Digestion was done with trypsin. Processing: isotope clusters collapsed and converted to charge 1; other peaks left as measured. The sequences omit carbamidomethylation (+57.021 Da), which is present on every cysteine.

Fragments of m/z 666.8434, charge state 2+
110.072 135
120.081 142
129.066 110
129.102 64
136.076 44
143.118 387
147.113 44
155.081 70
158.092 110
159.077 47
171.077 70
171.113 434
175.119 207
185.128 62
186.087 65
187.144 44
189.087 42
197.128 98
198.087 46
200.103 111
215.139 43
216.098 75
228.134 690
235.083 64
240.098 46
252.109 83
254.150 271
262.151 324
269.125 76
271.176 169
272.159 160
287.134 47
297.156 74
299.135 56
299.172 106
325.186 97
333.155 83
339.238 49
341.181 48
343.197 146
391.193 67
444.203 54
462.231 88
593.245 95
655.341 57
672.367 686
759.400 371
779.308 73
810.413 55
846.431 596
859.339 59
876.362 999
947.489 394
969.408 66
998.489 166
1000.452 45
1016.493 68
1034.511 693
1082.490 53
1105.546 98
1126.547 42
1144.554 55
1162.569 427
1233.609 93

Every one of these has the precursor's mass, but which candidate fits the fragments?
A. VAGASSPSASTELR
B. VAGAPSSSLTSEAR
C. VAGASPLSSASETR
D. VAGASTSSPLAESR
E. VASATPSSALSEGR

Final answer: D, VAGASTSSPLAESR. b and y ions matched in the spectrum: 9 for A, 9 for B, 9 for C, 14 for D and 4 for E.

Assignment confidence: 0.99
Annotation:
175.12  y1
262.15  y2
391.19  y3
462.23  y4
672.37  y6
759.40  y7
846.43  y8
1034.51  y10
1105.55  y11
1162.57  y12
1233.61  y13
171.11  b2
228.13  b3
299.17  b4
158.09  y1-NH3
655.34  y6-NH3
1016.49  y10-H2O
1144.55  y12-H2O
143.12  a2
271.18  a4
129.07  int. AG
159.08  int. AS
171.08  int. ST-H2O
185.13  int. LA
189.09  int. ST
198.09  int. GAS-H2O
200.10  int. AGA
216.10  int. GAS
287.13  int. AGAS